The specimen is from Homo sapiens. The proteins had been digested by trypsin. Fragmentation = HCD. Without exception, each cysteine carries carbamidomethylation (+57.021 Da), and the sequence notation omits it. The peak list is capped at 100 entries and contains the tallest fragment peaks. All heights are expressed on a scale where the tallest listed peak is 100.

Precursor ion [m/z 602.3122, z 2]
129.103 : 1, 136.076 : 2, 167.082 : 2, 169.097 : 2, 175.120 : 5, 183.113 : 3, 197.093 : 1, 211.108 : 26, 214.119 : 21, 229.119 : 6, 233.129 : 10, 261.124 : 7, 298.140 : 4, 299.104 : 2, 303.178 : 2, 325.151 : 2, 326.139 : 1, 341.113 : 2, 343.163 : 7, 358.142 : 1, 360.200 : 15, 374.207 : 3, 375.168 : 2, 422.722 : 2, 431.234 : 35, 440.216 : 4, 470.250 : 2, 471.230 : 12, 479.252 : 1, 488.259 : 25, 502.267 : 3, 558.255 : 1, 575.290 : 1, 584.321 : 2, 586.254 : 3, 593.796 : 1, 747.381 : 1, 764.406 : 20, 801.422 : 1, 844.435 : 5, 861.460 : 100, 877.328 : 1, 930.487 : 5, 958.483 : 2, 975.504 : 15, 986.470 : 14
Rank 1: [Acetyl]-SVNPYLQGQR
Probability correct: 0.99
Matched intensity: 88%
Protein: Neuroendocrine protein 7B2 (SCG5, P05408)
Location: 182-191
Taxon: Homo sapiens
Fragment annotation: 136.076 -> imm Y | 175.120 -> y1 | 211.108 -> b2-H2O | 214.119 -> int(VN) | 229.119 -> b2 | 233.129 -> int(PY-CO) | 261.124 -> int(PY) | 303.178 -> y2 | 325.151 -> b3-H2O | 326.139 -> b3-NH3 | 343.163 -> b3 | 360.200 -> y3 | 374.207 -> int(PYL) | 375.168 -> int(NPY) | 422.722 -> y7-NH3(2+) | 431.234 -> y7(2+) | 440.216 -> b4 | 470.250 -> y4-H2O | 471.230 -> y4-NH3 | 488.259 -> y4 | 502.267 -> int(PYLQ) | 584.321 -> y5-NH3 | 586.254 -> b5-NH3 | 593.796 -> prec-NH3(2+) | 747.381 -> y6-NH3 | 764.406 -> y6 | 861.460 -> y7 | 958.483 -> y8-NH3 | 975.504 -> y8